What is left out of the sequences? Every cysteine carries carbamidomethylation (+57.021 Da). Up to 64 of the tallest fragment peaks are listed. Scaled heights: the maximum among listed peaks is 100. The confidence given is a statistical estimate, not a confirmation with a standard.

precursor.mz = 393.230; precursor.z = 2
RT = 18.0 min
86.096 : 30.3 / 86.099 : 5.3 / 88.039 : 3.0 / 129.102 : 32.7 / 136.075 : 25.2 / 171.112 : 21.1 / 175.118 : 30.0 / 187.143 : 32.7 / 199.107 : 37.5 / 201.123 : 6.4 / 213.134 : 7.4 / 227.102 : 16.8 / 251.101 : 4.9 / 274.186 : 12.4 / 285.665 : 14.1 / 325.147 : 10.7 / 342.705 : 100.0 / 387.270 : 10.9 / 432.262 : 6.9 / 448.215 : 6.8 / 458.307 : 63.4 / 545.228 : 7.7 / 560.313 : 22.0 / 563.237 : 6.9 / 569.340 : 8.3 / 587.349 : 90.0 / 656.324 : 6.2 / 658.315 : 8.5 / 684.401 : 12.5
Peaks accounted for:
ion	m/z
y1	175.118
y2	274.186
y3	387.270
y4	458.307
y5	587.349
y6	684.401
y6++	342.705
b2	199.107
y5-H2O	569.340
y5-NH3++	285.665
a2	171.112
PE internal	227.102
L/I immonium	86.096
Shortlist:
1) TPEALVR | 99%
Mods: none; Molecular formula: C34H60N10O11; Bonds covered: 6 of 6; Species: Mycolicibacterium smegmatis; Neutral mass: 784.445 Da; Residues the ladder does not order: none

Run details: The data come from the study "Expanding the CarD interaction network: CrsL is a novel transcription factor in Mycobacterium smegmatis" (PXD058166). The sample analysed here came from Mycolicibacterium smegmatis. Conditions of this sample: material: cells; genotype: ApeB-FLAG; treatment: anhydrotetracycline induction; dose: 10 ng/mL anhydrotetracycline; time: stationary phase (24 h); medium: Middlebrook 7H9 with 0.2% glycerol and 0.05% Tween 80; extract: anti-FLAG immunoprecipitation eluate. The proteins underwent trypsin digestion. Run on Orbitrap Fusion Lumos, fragmented with HCD.